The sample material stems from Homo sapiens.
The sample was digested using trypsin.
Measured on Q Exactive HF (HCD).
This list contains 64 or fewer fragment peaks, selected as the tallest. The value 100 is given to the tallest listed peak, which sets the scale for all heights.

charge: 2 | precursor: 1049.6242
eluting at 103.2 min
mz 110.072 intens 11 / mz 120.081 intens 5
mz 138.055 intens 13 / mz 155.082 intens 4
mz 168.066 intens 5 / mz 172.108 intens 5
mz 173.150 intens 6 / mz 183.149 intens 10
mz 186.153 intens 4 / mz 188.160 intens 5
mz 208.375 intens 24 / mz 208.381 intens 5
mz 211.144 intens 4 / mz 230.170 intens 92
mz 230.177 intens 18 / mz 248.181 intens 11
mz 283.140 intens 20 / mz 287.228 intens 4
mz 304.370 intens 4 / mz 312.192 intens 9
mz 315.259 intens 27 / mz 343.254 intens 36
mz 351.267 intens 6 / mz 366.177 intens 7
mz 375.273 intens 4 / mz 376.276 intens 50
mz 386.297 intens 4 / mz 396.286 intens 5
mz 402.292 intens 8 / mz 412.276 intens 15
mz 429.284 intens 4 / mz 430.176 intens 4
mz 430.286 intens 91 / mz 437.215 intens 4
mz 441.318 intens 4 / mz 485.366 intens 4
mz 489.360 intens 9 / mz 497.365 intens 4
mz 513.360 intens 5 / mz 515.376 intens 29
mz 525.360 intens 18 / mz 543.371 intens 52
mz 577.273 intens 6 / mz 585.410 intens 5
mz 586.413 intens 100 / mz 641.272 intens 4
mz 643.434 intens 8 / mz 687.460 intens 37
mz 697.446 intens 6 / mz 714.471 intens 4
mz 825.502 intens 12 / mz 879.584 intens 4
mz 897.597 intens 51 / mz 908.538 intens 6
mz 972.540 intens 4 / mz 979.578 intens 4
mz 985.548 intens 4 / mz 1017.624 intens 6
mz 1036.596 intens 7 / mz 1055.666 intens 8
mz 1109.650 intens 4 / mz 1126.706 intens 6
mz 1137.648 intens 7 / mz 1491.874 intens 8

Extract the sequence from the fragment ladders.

With a charge of 2+, the precursor at m/z 1049.6242 amounts to 2097.234 Da as a neutral molecule.

Start at 19.018 (water plus a proton) and follow the y series from the C-terminus:
y1 376.276: +357.258 = K(+229.16)
y2 489.360: +113.084 = L/I
y3 586.413: +97.053 = P
y4 687.460: +101.047 = T
y6 897.597: +210.137 = perhaps L/I + P (order unknown)
y8 1055.666: +158.069 = perhaps A + S, or G + T (order unknown)
y9 1126.706: +71.040 = A
Going from the last y ion to the whole peptide (MH+): 971.54 = a gap (residues unknown)

b series | from N-terminus | start H+ (1.007):
b1 343.254: +342.247 = L/I with the terminal +229.16
b2 430.286: +87.032 = S
b3 543.371: +113.085 = L/I
b5 697.446: +154.075 = perhaps G + P (order unknown)
b6 825.502: +128.056 = Q
b7 972.540: +147.038 = M(+15.99)

Sequence with mass gaps: (+229.16)-LSL<gap 154.075>QM(+15.99)A<gap 158.069><gap 210.137>TPLK(+229.16). Mass does not tell L from I, so L stands for either.

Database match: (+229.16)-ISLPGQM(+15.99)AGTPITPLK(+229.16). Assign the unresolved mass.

- PG: calculated 154.074, observed 154.075
- GT: calculated 158.069, observed 158.069
- PI: calculated 210.137, observed 210.137
Peptide mass: 2097.227 Da (calculated).

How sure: very strong, 99%
Assignments:
- 376.276: y1 +K(+229.16)
- 489.360: y2 +L
- 586.413: y3 +P
- 687.460: y4 +T
- 897.597: y6 +PI
- 1055.666: y8 +GT
- 1126.706: y9 +A
- 343.254: b1 +(+229.16)-I
- 430.286: b2 +S
- 543.371: b3 +L
- 697.446: b5 +PG
- 825.502: b6 +Q
- 972.540: b7 +M(+15.99)
- 879.584: y6-18
- 1491.874: y13-64
- 412.276: b2-18
- 525.360: b3-18
- 908.538: b7-64
- 979.578: b8-64
- 1036.596: b9-64
- 1137.648: b10-64
- 315.259: a1
- 402.292: a2
- 515.376: a3
- 1017.624: precursor-64^2+
- 155.082: int(PG)
- 183.149: int(LP-28)
- 211.144: int(LP)
- 283.140: int(PGQ)
- 312.192: int(TPI)
- 430.176: int(PGQM(+15.99))
- 230.170: whole tag